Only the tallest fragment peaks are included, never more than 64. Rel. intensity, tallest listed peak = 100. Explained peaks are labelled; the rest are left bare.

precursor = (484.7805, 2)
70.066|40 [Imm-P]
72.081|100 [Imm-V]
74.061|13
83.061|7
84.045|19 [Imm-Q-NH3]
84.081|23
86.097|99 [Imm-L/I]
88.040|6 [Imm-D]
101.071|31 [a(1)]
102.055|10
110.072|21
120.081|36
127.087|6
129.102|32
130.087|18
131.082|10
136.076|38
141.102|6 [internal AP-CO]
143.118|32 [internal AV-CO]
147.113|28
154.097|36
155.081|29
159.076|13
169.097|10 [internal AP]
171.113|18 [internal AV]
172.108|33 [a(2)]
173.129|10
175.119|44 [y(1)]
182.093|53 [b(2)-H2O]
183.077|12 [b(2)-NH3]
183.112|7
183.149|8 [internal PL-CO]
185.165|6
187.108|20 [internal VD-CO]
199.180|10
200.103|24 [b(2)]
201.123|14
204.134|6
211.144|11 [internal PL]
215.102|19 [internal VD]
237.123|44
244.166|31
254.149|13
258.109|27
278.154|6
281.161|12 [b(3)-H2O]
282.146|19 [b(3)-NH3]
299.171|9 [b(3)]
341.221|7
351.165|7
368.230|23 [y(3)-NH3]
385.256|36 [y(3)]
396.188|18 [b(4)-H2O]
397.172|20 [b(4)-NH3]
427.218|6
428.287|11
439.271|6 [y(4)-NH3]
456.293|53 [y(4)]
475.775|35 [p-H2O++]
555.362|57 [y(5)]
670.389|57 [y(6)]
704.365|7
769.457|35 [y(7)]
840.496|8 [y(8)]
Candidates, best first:
1. QAVDVAPLR: 0.99
Mods: none
Error: +1.4 ppm
Bond coverage: 7 of 8
Neutral mass: 967.546 Da
Residues the ladder does not order: P7-L8

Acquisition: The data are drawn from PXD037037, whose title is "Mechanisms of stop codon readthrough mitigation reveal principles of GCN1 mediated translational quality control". Species listed for the study: Caenorhabditis elegans and Homo sapiens. The protease here was trypsin. The instrument was Q Exactive HF, and the fragmentation method was HCD.